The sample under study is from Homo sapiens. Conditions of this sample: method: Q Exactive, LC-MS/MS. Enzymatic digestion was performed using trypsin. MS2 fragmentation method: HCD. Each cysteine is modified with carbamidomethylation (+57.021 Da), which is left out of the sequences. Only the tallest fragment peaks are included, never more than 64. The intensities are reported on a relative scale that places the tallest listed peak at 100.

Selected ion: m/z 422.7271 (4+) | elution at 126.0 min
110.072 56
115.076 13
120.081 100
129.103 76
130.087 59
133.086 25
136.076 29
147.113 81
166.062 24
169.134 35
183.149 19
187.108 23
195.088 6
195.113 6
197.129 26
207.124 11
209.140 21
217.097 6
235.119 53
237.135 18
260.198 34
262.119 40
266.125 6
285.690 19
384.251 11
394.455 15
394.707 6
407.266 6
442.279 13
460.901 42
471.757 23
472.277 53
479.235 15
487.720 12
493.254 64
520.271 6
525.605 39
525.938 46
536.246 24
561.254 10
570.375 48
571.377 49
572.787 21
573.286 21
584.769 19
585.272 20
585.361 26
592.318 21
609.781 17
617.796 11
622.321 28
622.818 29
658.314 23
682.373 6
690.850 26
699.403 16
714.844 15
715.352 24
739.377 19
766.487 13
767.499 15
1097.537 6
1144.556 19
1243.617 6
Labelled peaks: 110.07 [Imm-H] | 120.08 [Imm-F] | 129.10 [y1-H2O] | 130.09 [y1-NH3] | 136.08 [Imm-Y] | 147.11 [y1] | 183.15 [a2] | 187.11 [internal VS] | 195.11 [internal PP] | 207.12 [internal PH-CO] | 209.14 [internal HV-CO] | 235.12 [internal PH] | 237.14 [internal HV] | 260.20 [y2] | 394.46 [y13++++] | 394.71 [y13++++ isotope] | 407.27 [y3] | 460.90 [y11+++] | 471.76 [y7++] | 493.25 [y12+++] | 525.61 [y13+++] | 525.94 [y13+++ isotope] | 536.25 [internal DYTR] | 572.79 [y9++] | 573.29 [y9++ isotope] | 622.32 [y10++] | 622.82 [y10++ isotope] | 690.85 [y11++] | 714.84 [b12++] | 715.35 [b12++ isotope] | 739.38 [y12++] | 1144.56 [y9]
Match: LPPHVSDYTRDFLK (99%)
Modifications: none | Calculated mass: 1686.8730 Da | Cleavages seen: 9 of 13 | Protein match: Mitogen-activated protein kinase kinase kinase 2 (MAP3K2, Q9Y2U5) | Residues: 582-595 | Protein's organism: Homo sapiens | Precursor neutral mass: 1686.879 Da | Order taken from the database: S6-D7, Y8-D11